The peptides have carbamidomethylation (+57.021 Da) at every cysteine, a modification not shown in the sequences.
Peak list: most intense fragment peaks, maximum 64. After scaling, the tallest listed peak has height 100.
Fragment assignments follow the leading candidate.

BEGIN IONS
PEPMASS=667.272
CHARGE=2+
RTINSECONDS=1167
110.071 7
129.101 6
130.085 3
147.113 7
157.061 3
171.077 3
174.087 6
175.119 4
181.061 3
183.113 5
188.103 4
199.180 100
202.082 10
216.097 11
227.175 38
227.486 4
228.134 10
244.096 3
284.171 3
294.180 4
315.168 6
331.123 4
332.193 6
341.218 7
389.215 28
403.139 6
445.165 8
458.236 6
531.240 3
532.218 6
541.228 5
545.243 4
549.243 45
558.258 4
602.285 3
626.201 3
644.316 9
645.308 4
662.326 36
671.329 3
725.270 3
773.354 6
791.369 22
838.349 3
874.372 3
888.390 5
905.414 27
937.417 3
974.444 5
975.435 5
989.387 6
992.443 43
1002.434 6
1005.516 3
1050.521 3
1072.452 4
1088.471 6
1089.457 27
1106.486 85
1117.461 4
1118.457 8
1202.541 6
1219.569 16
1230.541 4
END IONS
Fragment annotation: 175.119 (y1), 188.103 (a2), 216.097 (b2), 458.236 (y4), 644.316 (y5), 874.372 (y7), 989.387 (y8), 1118.457 (y9)
ID: NTEDDDWGPER (probable)
Modifications: none; Elemental formula: C54H76N16O24; Monoisotopic mass: 1332.5218 Da; Intensity explained: 7%; Bonds covered: 6 of 10; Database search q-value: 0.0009; Measured neutral mass: 1332.529 Da; Order not shown by the fragments: N1-T2, G8-E10
Probable co-eluting peptide: ILNSNELCGGQK, 2+, precursor 666.83. Ions: 147.113 (y1), 227.175 (b2), 332.193 (y3), 341.218 (b3), 389.215 (y4), 549.243 (y5), 662.326 (y6), 791.369 (y7), 905.414 (y8), 992.443 (y9), 1106.486 (y10), 1219.569 (y11)

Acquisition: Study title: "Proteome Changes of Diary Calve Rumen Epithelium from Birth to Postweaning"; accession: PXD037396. organism=Bos taurus. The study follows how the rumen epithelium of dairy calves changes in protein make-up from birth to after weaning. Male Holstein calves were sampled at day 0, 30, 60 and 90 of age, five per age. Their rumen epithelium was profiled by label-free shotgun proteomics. Sample conditions: strain: Holstein; material: rumen epithelium. The protein sample was treated with trypsin for digestion. The mass spectrometer used was Q Exactive HF, with HCD as the fragmentation method.